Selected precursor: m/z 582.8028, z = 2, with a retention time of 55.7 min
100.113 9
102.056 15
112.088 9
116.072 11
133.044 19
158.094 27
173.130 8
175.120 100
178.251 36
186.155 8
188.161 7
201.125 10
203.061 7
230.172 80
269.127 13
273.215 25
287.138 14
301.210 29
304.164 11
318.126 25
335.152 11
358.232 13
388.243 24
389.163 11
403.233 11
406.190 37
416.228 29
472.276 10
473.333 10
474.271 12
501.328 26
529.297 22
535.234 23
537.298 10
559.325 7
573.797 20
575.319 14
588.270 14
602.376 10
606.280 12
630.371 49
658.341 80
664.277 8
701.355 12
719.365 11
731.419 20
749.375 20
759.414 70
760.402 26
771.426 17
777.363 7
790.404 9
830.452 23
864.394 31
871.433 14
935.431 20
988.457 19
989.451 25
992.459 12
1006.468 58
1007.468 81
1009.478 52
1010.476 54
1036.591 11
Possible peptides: {"(tmt)-ASLEEAC(cam)R": "firm, 99%"}
Modified residues: a TMT 6/10/11-plex tag on the N-terminus and carbamidomethylation on C7
Molecular formula: C44[13C]4H82N13[15N]O17S
Calculated mass: 1163.5808 Da
Mass error: +8.8 ppm
Species: Desulfitobacterium hafniense
Measured neutral mass: 1163.591 Da
Peak assignments: 175.12: y1; 335.15: y2; 406.19: y3; 535.23: y4; 664.28: y5; 777.36: y6; 864.39: y7; 301.21: b1; 388.24: b2; 501.33: b3; 630.37: b4; 759.41: b5; 830.45: b6; 158.09: y1-17; 318.13: y2-17; 389.16: y3-17; 273.22: a1; 473.33: a3; 602.38: a4; 731.42: a5; 573.80: parent-18(2+); 102.06: E immonium; 112.09: R-17 immonium; 133.04: C(cam) immonium; 230.17: whole tag

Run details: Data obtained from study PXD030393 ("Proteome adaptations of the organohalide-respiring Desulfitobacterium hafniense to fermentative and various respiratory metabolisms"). Source organism: Desulfitobacterium hafniense DCB-2. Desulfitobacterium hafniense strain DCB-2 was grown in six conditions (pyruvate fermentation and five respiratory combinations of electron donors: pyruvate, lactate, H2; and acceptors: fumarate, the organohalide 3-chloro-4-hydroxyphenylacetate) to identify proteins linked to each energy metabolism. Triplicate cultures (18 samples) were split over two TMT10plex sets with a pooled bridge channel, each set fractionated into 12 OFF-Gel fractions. The peptides come from proteins digested with trypsin. Instrument: Orbitrap Fusion Lumos (fragmentation by HCD).